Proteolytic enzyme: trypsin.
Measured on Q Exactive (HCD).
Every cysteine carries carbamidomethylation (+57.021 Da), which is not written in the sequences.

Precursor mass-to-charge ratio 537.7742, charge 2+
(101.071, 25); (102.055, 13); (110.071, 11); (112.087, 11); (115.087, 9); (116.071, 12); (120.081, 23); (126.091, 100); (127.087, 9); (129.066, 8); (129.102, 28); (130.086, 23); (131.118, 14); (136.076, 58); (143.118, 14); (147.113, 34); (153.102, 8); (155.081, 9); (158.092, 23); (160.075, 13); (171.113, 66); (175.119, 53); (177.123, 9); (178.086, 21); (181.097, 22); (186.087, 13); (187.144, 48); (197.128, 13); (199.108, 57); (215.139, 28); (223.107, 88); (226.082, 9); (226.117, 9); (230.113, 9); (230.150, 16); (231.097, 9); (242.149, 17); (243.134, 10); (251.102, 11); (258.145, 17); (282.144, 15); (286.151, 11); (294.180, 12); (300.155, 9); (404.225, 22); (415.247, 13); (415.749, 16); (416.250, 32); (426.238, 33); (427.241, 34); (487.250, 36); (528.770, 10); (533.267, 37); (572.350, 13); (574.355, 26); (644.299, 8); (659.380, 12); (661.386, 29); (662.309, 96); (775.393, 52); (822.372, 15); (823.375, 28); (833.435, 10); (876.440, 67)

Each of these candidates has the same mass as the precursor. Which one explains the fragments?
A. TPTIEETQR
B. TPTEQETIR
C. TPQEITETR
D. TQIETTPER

A
Counting the matched b and y ions gives 9 for A, 6 for B, 4 for C and 3 for D.

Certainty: near certain
Peak identities:
* 101.071 = imm(Q)
* 102.055 = imm(E)
* 112.087 = imm(R-NH3)
* 158.092 = y1-NH3
* 171.113 = a2
* 175.119 = y1
* 181.097 = b2-H2O
* 199.108 = b2
* 282.144 = b3-H2O
* 286.151 = y2-NH3
* 300.155 = b3
* 404.225 = y3
* 487.250 = y8^2
* 528.770 = precursor-H2O^2
* 533.267 = y4
* 644.299 = y5-H2O
* 662.309 = y5
* 775.393 = y6
* 876.440 = y7